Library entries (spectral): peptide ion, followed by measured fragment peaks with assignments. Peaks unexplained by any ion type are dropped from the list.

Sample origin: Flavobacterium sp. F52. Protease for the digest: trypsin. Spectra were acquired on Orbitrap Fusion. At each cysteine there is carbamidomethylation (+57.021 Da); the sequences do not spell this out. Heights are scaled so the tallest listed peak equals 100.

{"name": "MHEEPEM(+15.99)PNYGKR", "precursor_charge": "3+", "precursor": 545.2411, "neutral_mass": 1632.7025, "msms": {"227.104": [6, "internal-EP"], "269.107": [11, "b2"], "359.188": [7, "y6-NH3^2"], "360.236": [12, "y3"], "367.701": [24, "y6^2"], "374.136": [7, "internal-PEM(+15.99)"], "398.149": [12, "b3"], "441.216": [5, "y7^2"], "450.663": [7, "b7^2"], "499.196": [9, "b8^2"], "501.557": [12, "y12^3"], "522.263": [17, "y9-CH4SO^2"], "523.299": [17, "y4"], "523.910": [26, "p-CH4SO^3"], "527.189": [44, "b4"], "554.265": [23, "y9^2"], "609.781": [8, "y10-H2O^2"], "620.315": [12, "y5-NH3"], "624.242": [7, "b5"], "637.335": [13, "y5"], "674.303": [8, "y11-H2O^2"], "717.363": [25, "y6-NH3"], "734.390": [100, "y6"], "753.285": [65, "b6"], "836.323": [5, "b7-CH4SO"], "900.317": [8, "b7"]}}
Probability: 99%

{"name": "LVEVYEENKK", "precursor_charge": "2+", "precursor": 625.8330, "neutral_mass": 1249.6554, "msms": {"342.202": [36, "b3"], "389.250": [9, "y3"], "405.702": [7, "y6^2"], "455.237": [4, "y7^2"], "500.281": [5, "y4-H2O"], "510.750": [10, "y8-H2O^2"], "518.294": [11, "y4"], "519.756": [16, "y8^2"], "521.222": [3, "internal-EVYE"], "569.291": [18, "y9^2"], "604.333": [3, "b5"], "629.318": [4, "y5-H2O"], "630.302": [7, "y5-NH3"], "647.334": [26, "y5"], "810.397": [100, "y6"], "892.432": [4, "y7-NH3"], "909.465": [47, "y7"], "1020.501": [9, "y8-H2O"], "1021.484": [10, "y8-NH3"], "1038.508": [87, "y8"]}}
Probability: 99%

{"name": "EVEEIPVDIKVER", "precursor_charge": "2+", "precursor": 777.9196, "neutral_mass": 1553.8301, "msms": {"201.126": [2, "a2"], "259.093": [3, "internal-EE"], "358.163": [10, "b3"], "372.175": [2, "internal-EEI"], "459.209": [4, "a4"], "469.191": [8, "b4-H2O"], "471.245": [2, "internal-VEEI"], "478.279": [11, "y8^2"], "487.202": [43, "b4"], "531.327": [3, "y4"], "534.832": [6, "y9^2"], "582.273": [2, "b5-H2O"], "599.345": [5, "y10^2"], "600.285": [17, "b5"], "644.408": [8, "y5"], "654.857": [3, "y11-H2O^2"], "663.861": [9, "y11^2"], "697.341": [2, "b6"], "759.430": [2, "y6"], "768.915": [13, "p-H2O^2"], "858.497": [3, "y7"], "955.554": [100, "y8"], "1068.637": [4, "y9"]}}
Probability: 99%